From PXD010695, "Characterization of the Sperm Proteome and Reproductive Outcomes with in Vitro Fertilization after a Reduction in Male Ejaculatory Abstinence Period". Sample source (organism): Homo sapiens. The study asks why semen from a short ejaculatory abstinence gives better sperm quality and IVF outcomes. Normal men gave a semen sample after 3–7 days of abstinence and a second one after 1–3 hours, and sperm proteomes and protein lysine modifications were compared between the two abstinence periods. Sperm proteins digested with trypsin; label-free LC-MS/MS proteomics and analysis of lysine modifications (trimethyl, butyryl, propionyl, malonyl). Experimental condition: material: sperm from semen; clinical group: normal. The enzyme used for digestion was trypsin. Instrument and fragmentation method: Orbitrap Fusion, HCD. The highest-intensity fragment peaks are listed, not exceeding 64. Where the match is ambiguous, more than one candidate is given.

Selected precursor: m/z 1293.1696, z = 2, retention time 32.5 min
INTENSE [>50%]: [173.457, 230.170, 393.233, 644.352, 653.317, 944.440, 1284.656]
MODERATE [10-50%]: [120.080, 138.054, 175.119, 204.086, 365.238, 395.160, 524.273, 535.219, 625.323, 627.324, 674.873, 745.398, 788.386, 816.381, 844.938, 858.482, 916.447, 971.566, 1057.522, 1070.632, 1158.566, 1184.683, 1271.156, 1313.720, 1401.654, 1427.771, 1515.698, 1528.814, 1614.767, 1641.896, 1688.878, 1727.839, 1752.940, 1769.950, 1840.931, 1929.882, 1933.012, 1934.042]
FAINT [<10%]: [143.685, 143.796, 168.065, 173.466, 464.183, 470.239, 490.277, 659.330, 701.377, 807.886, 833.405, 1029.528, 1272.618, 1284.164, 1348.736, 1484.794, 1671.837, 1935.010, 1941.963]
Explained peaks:
mz,ion
175.119,y1
490.277,y4
644.352,y6
745.398,y7
858.482,y8
971.566,y9
1070.632,y10
1184.683,y11
1313.720,y12
1427.771,y13
1528.814,y14
1641.896,y15
1769.950,y16
1933.012,y17
393.233,b1
524.273,b2
653.317,b3
816.381,b4
944.440,b5
1057.522,b6
1158.566,b7
1272.618,b8
1401.654,b9
1515.698,b10
1614.767,b11
1727.839,b12
1840.931,b13
627.324,y6-NH3
1752.940,y16-NH3
365.238,a1
625.323,a3
788.386,a4
916.447,a5
1029.528,a6
1284.164,precursor-H2O^2
1284.656,precursor-NH3^2
470.239,internal-PGPAF
120.080,Imm-F
230.170,tag ion
Proposed peptides:
1) [+229.1629]-YMEYQLTNENVILTPGPAFR (secure, 99%)
Mods: a TMT 6/10/11-plex tag on the N-terminus
Formula: C115[13C]4H182N27[15N]O34S
Theoretical neutral mass: 2584.3199 Da
Precursor error: +1.9 ppm
Share of listed intensity explained: 74%
Bonds covered: 16 of 19
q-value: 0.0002
From protein: Cytosolic 5'-nucleotidase 1B (NT5C1B, Q96P26)
Taxon: Homo sapiens
Neutral mass: 2584.325 Da
Residues whose order the peaks leave open: P15-G16, P17-F19